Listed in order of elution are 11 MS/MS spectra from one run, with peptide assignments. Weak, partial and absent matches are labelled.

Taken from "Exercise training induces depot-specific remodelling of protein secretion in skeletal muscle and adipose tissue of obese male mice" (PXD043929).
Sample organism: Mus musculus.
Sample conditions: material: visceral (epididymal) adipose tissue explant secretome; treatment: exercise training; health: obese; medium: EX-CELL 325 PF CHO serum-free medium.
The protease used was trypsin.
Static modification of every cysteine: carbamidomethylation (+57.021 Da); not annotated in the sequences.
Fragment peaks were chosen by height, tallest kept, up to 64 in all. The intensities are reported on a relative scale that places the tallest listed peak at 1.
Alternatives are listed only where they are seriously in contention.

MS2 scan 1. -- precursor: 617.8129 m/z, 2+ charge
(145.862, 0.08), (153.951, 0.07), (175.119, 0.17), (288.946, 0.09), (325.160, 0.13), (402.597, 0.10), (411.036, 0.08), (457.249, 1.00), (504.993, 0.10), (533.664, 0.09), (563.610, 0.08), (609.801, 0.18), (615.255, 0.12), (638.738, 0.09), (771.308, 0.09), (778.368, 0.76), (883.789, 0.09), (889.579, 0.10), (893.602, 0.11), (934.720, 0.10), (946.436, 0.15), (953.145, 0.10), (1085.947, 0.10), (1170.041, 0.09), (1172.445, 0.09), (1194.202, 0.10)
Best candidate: none found
Observed mass: 1233.611 Da

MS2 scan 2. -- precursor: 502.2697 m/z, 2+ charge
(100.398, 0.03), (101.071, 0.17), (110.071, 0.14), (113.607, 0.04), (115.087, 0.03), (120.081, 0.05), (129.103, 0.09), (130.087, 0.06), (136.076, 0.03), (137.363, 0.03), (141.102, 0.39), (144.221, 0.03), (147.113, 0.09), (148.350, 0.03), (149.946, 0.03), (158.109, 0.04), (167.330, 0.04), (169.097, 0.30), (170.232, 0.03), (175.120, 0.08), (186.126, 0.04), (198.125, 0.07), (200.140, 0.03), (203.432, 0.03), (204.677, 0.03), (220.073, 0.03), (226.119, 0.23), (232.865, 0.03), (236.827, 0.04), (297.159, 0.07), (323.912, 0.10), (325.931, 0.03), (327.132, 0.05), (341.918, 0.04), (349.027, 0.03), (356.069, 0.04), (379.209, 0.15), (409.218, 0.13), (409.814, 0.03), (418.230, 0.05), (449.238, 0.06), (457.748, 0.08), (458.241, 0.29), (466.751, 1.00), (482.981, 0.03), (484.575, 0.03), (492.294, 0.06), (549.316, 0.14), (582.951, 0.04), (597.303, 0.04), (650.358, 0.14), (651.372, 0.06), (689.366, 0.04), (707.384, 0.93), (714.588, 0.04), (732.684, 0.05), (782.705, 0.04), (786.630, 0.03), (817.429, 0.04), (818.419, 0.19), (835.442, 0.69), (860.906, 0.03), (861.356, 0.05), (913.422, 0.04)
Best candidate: not identified
Observed mass: 1002.525 Da

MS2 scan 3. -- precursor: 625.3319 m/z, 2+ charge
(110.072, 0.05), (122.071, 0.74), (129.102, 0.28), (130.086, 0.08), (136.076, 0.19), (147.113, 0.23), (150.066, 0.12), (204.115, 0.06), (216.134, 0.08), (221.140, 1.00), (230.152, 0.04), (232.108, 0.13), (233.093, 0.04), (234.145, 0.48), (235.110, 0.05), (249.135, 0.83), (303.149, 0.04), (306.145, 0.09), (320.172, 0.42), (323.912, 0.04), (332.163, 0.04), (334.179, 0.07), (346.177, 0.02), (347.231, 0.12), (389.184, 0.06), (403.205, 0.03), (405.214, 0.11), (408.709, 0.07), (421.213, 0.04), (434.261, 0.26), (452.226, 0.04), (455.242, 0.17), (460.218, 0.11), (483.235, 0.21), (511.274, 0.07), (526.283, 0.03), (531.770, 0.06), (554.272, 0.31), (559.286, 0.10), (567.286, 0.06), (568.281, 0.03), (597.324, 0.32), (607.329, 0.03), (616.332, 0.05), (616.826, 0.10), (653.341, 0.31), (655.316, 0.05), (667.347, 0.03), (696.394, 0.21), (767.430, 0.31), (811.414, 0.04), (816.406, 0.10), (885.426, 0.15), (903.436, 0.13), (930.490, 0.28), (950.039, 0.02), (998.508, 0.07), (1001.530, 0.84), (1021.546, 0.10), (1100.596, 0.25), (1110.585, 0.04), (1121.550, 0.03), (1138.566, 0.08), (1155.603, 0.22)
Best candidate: no reliable match
Observed mass: 1248.649 Da

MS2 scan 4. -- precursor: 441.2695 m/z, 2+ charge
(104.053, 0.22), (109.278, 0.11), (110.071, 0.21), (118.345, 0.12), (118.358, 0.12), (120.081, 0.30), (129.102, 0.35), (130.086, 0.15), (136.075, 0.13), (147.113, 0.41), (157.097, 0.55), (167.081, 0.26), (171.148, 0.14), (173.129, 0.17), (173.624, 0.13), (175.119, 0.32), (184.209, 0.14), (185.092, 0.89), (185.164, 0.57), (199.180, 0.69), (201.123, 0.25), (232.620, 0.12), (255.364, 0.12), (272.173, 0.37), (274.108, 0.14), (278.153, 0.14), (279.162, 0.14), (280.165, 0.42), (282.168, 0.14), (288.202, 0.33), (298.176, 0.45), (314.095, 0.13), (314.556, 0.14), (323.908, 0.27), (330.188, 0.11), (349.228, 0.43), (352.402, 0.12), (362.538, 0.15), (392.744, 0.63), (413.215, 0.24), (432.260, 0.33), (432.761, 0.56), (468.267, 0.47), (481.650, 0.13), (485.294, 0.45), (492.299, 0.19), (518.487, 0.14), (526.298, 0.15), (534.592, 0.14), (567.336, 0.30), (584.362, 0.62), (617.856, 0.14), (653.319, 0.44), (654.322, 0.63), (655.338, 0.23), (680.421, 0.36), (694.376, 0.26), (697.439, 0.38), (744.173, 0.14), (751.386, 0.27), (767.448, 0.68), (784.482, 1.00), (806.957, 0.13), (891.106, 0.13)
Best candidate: not identified
Observed mass: 880.524 Da

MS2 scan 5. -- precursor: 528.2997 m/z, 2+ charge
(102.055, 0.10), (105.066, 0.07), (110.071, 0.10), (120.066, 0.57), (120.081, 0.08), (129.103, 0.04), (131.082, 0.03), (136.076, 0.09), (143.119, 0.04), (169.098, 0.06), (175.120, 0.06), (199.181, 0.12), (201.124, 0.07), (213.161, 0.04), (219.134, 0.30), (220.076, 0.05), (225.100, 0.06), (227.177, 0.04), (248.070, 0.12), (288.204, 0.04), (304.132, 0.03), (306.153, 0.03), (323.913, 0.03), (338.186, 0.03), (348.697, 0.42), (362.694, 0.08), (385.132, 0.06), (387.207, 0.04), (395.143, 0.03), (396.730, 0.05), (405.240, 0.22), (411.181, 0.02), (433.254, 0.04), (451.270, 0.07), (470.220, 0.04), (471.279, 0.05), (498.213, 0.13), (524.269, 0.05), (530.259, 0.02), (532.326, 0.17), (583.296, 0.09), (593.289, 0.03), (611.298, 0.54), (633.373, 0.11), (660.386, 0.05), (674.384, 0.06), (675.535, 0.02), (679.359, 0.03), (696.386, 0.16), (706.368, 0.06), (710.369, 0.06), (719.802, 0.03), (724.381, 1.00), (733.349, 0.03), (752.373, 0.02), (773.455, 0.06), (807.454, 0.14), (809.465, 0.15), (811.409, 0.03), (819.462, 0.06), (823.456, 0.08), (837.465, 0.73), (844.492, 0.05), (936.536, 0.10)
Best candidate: unidentified
Observed mass: 1054.585 Da

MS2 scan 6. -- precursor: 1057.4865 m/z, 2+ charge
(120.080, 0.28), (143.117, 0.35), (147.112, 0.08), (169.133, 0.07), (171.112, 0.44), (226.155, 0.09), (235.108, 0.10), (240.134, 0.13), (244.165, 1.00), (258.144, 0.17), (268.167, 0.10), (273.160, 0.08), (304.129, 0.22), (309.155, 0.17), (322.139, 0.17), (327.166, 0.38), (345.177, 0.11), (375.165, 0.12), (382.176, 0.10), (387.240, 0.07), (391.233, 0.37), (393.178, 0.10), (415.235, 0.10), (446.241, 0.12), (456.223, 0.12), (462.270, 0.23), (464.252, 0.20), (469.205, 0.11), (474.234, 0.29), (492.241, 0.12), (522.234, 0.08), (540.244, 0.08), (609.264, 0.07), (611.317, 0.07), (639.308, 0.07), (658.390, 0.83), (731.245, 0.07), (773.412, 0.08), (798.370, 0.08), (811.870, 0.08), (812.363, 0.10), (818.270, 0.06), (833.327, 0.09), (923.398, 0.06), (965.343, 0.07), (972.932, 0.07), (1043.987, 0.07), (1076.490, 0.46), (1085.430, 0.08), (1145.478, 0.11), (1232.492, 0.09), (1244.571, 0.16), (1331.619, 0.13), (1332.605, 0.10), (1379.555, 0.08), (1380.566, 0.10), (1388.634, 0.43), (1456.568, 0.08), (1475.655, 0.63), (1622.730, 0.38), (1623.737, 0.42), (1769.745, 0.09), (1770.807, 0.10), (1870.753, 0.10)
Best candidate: unassigned
Observed mass: 2112.958 Da

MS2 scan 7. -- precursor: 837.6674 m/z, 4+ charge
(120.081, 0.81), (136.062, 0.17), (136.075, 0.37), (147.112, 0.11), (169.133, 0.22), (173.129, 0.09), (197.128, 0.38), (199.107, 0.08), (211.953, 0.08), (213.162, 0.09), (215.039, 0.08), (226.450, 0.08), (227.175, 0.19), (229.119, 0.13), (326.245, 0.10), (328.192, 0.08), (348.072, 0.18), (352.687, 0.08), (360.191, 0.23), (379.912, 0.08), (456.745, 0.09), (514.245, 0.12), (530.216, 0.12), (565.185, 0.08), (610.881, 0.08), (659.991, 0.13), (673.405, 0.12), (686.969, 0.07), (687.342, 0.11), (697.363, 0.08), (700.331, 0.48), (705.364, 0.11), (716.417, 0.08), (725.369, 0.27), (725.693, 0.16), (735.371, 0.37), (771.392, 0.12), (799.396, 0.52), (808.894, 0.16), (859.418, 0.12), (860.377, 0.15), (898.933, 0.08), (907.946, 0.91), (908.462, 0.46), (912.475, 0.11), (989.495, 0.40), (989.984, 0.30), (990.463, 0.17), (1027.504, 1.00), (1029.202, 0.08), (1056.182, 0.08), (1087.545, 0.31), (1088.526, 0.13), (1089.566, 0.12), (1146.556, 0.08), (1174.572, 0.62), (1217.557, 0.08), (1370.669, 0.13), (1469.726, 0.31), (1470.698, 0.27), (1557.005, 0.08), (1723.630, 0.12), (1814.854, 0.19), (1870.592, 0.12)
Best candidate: REEDGIVLDFPVYPTFPQDFHEVEDLIK
Chance of being right: 0.90
Lower-ranked matches: nothing close
Source protein: Phenazine biosynthesis-like domain-containing protein 2 (Pbld2, Q9CXN7) | Observed mass: 3346.640 Da | Residues the ladder does not order: R1-D4, G5-I6, P11-V12, P17-E22, V23-I27
Explained peaks: 1027.504 is b9 | 907.946 is y15++ | 120.081 is immonium F | 1174.572 is b10 | 799.396 is b7 | 700.331 is b6 | 989.495 is y16++ | 197.128 is PV internal | 136.075 is immonium Y | 735.371 is y12++ | 1469.726 is y12 | 1087.545 is y18++ | 725.369 is y18+++ | 360.191 is PVY internal | 169.133 is PV-CO internal | 227.175 is LI internal | 808.894 is y13++ | 659.991 is y16+++ | 1370.669 is b12 | 229.119 is LD internal | 530.216 is b4 | 859.418 is y14++ | 147.112 is y1 | 912.475 is b8 | 705.364 is PVYPTF internal | 326.245 is IVL internal | 456.745 is b8++ | 898.933 is y15-H2O++ | 716.417 is y6 | 199.107 is PT internal

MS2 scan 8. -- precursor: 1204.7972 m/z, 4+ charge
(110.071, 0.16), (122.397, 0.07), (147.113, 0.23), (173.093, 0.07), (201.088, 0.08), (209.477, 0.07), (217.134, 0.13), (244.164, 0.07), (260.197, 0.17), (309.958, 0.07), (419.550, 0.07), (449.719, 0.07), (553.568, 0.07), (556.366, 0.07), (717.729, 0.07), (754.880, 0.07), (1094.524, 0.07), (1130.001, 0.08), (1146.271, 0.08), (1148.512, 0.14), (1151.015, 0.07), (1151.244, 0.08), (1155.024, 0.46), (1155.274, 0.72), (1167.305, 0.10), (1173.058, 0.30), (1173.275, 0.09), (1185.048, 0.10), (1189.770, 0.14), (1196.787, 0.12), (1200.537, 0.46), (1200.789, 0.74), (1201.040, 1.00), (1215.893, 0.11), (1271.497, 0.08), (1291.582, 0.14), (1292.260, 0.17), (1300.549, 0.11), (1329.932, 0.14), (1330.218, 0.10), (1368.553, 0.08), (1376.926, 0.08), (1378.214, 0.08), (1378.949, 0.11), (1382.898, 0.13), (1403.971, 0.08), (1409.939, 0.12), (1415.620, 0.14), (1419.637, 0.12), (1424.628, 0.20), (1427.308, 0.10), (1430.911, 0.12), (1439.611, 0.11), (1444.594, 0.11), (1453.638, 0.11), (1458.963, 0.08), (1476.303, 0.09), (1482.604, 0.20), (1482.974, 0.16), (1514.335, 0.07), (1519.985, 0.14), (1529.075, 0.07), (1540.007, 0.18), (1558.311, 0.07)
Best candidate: none found
Observed mass: 4815.160 Da

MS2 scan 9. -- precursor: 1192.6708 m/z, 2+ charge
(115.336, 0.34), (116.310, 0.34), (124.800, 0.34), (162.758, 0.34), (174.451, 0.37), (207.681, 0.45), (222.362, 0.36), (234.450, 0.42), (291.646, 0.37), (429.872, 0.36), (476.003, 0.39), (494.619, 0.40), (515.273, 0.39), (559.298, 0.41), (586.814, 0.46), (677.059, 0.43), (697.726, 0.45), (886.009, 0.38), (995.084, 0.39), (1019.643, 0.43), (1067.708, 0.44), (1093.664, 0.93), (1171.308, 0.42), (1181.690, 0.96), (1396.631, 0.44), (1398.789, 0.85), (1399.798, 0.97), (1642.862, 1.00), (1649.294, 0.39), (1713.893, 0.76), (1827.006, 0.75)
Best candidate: GMLTGVIAGSVFASPPVGSILAAIR
Chance of being right: 0.50
Lower-ranked matches: none of these [0.50]
Observed mass: 2383.327 Da
Explained peaks: 1399.798 is y14 M+1 | 1093.664 is y11 | 1398.789 is y14 | 559.298 is b6

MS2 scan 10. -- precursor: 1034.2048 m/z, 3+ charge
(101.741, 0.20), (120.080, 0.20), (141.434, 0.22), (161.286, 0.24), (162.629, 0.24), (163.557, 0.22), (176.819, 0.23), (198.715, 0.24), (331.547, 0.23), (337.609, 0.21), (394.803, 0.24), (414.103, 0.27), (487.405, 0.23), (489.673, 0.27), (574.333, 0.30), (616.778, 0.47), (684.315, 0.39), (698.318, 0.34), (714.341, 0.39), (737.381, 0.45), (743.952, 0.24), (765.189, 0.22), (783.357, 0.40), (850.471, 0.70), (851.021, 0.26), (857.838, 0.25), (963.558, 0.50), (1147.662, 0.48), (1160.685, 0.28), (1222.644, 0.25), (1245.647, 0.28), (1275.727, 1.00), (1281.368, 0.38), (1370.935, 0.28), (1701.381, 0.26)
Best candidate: NKDQEVNFQEYVAFLGALALIYNEALK
Chance of being right: 0.90
Lower-ranked matches: nothing close
Source protein: Protein S100-A6 (S100a6, P14069) | Observed mass: 3099.593 Da | Residues the ladder does not order: N1-V6, N7-E10, V12-A13, F14-L15, G16-A17, L18-A19, Y22-K27
Explained peaks: 1275.727 is y12 | 850.471 is y7 | 963.558 is y8 | 1147.662 is y10 | 616.778 is b10++ | 737.381 is y6 | 783.357 is b13++ | 714.341 is b6 | 698.318 is b11++ | 574.333 is y10++ | 120.080 is immonium F

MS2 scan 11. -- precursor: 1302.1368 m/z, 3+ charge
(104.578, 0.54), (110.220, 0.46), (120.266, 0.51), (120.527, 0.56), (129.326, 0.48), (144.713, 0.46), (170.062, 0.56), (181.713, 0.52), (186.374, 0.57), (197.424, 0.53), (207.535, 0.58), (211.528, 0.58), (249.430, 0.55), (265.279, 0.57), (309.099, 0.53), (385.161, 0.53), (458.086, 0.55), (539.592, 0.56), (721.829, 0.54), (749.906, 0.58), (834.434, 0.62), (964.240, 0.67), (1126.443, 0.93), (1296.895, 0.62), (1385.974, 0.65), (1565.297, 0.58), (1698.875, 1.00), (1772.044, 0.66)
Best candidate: no confident match
Observed mass: 3903.389 Da